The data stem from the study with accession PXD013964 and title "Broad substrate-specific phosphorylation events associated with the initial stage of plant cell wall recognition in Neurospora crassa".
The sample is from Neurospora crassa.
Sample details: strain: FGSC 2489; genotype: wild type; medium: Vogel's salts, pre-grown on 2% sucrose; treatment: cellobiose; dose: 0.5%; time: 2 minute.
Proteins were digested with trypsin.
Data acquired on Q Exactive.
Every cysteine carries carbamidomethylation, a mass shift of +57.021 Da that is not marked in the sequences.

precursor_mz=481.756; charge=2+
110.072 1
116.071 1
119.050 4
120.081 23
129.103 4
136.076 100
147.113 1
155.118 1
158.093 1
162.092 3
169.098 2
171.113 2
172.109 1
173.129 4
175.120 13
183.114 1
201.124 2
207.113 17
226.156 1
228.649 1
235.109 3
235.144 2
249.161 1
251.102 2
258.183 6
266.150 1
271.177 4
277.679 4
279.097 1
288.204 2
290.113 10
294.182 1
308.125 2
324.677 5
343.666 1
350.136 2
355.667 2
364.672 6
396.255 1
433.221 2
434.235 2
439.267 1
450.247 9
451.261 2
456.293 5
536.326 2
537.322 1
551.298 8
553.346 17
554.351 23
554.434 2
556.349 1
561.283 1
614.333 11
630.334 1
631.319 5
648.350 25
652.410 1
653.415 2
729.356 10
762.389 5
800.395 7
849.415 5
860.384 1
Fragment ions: no assignments
Possible sequences: no reliable match
Neutral mass: 961.497 Da